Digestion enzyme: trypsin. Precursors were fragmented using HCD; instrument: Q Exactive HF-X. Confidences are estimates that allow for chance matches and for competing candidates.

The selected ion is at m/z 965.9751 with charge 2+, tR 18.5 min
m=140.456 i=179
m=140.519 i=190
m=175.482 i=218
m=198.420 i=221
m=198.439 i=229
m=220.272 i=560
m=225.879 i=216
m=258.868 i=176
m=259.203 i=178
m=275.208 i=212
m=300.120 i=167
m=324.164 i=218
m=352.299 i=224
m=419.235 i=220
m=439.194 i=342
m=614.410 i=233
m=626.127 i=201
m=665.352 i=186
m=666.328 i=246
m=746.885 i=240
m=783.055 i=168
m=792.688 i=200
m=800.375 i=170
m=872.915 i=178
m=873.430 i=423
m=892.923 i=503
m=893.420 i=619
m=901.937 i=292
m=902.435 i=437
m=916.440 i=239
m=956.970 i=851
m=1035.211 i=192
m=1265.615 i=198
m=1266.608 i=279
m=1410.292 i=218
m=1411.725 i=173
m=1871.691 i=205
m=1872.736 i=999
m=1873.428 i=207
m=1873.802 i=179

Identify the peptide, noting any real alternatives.
VSHDNLTVERDESSSKK
Confidence: 99%
Competing matches: none in contention

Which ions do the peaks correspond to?
275.21 -> y2; 665.35 -> y6; 1265.62 -> y11; 746.89 -> y13(2+); 872.92 -> y15(2+); 916.44 -> y16(2+); 324.16 -> b3; 439.19 -> b4; 666.33 -> b6; 1266.61 -> b11; 892.92 -> b16(2+); 956.97 -> p-H2O(2+); 893.42 -> b16(2+) isotope